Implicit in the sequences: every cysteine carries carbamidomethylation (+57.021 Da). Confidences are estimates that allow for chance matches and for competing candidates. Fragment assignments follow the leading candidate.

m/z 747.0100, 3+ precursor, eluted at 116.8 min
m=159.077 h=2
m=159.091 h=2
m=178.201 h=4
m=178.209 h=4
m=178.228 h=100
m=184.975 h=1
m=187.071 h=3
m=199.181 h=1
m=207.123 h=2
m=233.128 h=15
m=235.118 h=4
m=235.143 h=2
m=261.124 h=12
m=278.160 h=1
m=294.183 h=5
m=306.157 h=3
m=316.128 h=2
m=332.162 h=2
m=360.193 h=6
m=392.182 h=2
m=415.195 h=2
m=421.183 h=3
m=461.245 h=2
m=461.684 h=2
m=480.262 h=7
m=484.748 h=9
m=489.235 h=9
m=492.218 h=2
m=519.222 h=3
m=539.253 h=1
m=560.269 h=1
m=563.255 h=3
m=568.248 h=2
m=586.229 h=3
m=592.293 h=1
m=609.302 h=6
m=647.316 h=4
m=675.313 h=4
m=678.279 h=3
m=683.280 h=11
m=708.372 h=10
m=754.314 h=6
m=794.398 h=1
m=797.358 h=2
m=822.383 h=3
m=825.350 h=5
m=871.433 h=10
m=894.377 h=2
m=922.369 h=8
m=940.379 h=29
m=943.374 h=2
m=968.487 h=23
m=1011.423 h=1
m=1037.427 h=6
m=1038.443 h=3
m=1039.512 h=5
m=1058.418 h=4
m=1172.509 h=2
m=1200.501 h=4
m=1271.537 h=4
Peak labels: a2 = 159.077 | W immonium = 159.091 | b2 = 187.071 | y2 = 294.183 | int(APH) = 306.157 | int(PYA) = 332.162 | int(PYV) = 360.193 | int(YVE) = 392.182 | int(VEW) = 415.195 | int(PHAD) = 421.183 | b9-H2O^2+ = 461.684 | y3 = 480.262 | y7^2+ = 484.748 | int(PYVE) = 489.235 | b5 = 492.218 | b10^2+ = 519.222 | b6 = 563.255 | int(PHADF) = 568.248 | y4 = 609.302 | int(PYVEW) = 675.313 | b7 = 678.279 | int(PHADFD) = 683.280 | y5 = 708.372 | a8 = 797.358 | int(PYVEWF) = 822.383 | b8 = 825.350 | y6 = 871.433 | b9-H2O = 922.369 | b9 = 940.379 | y7 = 968.487 | b10 = 1037.427 | y8 = 1039.512 | b11 = 1200.501 | b12 = 1271.537
Peptide call: GEAPHADFDPYAPYVEWFK, near certain
Modifications: none
Formula: C108H139N23O30
Theoretical neutral mass: 2238.0058 Da
Precursor error: +1.0 ppm
Share of listed intensity explained: 52%
Backbone bonds with an ion: 14 of 18
Residues whose order the peaks leave open: G1-E2, A3-H5, F18-K19

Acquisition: The sample was sourced from Arabidopsis thaliana. Experimental condition: strain: Col-0; method: IP-MS, 140 min gradient, Orbitrap. The protein sample was treated with trypsin for digestion. Which fragmentation method? HCD.